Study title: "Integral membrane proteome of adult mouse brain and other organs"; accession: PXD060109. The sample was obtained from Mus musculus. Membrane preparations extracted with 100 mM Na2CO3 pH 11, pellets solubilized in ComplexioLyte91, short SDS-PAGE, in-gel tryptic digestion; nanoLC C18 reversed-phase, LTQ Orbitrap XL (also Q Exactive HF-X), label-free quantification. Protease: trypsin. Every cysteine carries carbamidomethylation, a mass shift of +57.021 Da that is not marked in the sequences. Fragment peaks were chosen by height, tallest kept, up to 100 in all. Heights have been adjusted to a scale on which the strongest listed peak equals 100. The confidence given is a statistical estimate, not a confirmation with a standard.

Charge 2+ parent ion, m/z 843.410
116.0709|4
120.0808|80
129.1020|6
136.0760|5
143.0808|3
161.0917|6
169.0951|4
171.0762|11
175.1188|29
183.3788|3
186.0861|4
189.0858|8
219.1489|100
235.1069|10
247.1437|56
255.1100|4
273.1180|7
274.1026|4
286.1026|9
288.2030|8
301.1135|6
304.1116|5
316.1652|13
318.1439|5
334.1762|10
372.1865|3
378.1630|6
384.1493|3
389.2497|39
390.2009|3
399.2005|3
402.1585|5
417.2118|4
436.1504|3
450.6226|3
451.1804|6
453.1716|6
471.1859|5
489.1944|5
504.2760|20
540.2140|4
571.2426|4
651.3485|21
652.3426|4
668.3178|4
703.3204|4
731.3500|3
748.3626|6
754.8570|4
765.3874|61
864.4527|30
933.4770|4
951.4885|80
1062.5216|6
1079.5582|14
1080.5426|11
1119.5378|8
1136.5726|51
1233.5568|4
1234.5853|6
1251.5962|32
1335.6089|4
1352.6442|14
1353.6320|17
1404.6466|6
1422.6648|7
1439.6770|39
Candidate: VFSTN(+0.98)GQSVNFDTIR (99%)
Modifications: deamidation on N5 | Calculated monoisotopic mass: 1684.8057 Da | Matched intensity: 85% | Bonds covered: 13 of 14 | Source protein: Pulmonary surfactant-associated protein A (Sftpa1, P35242) | Location: 138-152 | Taxon: Mus musculus | Observed mass: 1684.805 Da
Identified fragments: 120.08 imm(F) | 161.09 internal ST-CO | 171.08 internal ST-H2O | 175.12 y1 | 186.09 internal GQ | 189.09 internal ST | 219.15 a2 | 235.11 internal FS | 247.14 b2 | 255.11 internal GQS-H2O | 273.12 internal GQS | 274.10 internal TN(+0.98)G | 286.10 internal STN(+0.98)-H2O | 288.20 y2 | 301.11 internal N(+0.98)GQ | 304.11 internal STN(+0.98) | 316.17 b3-H2O | 334.18 b3 | 372.19 internal GQSV | 389.25 y3 | 402.16 internal TN(+0.98)GQ | 417.21 b4-H2O | 451.18 internal FSTN(+0.98) | 504.28 y4 | 651.35 y5 | 668.32 y12-NH3^2 | 748.36 y6-NH3 | 765.39 y6 | 864.45 y7 | 933.48 y8-H2O | 951.49 y8 | 1062.52 y9-NH3 | 1079.56 y9 | 1119.54 y10-NH3 | 1136.57 y10 | 1251.60 y11 | 1335.61 y12-NH3 | 1352.64 y12 | 1439.68 y13